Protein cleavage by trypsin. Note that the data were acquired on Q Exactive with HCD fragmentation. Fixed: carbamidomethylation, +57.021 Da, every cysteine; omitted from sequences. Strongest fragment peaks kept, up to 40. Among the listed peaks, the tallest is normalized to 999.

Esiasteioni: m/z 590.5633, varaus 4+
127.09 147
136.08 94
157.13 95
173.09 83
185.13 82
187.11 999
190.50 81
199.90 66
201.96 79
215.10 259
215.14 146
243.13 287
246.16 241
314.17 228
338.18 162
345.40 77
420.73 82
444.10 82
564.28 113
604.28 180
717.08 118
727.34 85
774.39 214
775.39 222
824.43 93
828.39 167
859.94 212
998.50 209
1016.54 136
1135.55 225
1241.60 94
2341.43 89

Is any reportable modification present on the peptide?
No, nothing to report.

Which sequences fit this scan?
DVLEALAGVIDKHGITYPEYR
P(correct): 99%

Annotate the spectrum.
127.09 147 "?"
136.08 94 "Imm-Y"
157.13 95 "AL-CO internal"
173.09 83 "?"
185.13 82 "AL internal"
187.11 999 "a2"
190.50 81 "?"
199.90 66 "?"
201.96 79 "?"
215.10 259 "b2"
215.14 146 "IT internal"
243.13 287 "LE internal"
246.16 241 "?"
314.17 228 "LEA internal"
338.18 162 "y2"
345.40 77 "?"
420.73 82 "?"
444.10 82 "?"
564.28 113 "y4"
604.28 180 "?"
717.08 118 "?"
727.34 85 "y5"
774.39 214 "?"
775.39 222 "?"
824.43 93 "y14^2+"
828.39 167 "y6"
859.94 212 "y15^2+"
998.50 209 "y8"
1016.54 136 "?"
1135.55 225 "y9"
1241.60 94 "?"
2341.43 89 "?"

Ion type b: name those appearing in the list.
b2.

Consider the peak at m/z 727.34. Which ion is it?
You are looking at y5 at m/z 727.34, which corresponds to the last 5 residues (YPEYR), charge 1+.

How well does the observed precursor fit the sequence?
Expected m/z 590.5628; deviation +0.9 ppm.

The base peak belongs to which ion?
m/z 187.11 = a2; the first 2 residues (DV), charge 1+, minus CO.